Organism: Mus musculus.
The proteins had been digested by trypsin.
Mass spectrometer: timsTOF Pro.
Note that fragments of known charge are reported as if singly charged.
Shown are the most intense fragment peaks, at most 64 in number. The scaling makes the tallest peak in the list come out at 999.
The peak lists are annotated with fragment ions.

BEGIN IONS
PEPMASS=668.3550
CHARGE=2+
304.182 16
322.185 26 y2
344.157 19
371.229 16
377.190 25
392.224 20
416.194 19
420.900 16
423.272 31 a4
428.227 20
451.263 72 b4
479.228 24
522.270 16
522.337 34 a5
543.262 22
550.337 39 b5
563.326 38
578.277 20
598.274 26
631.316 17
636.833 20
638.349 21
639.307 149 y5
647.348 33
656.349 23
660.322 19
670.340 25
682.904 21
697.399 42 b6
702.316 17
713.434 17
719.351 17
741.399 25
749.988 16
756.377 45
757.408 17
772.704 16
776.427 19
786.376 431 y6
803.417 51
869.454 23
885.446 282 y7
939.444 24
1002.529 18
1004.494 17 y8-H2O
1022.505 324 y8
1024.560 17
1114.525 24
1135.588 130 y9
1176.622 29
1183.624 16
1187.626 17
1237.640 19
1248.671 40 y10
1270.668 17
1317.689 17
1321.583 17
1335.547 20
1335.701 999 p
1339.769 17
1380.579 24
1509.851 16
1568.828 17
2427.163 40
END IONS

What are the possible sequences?
SLLHVFSTEFR
Probability correct: 0.99

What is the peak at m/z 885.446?
The peak at m/z 885.446 belongs to y7, i.e. the last 7 residues (VFSTEFR), charge 1+.

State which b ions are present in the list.
b4, b5 and b6.

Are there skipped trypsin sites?
Zero missed sites.

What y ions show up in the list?
y2, y5, y6, y7, y8, y9 and y10.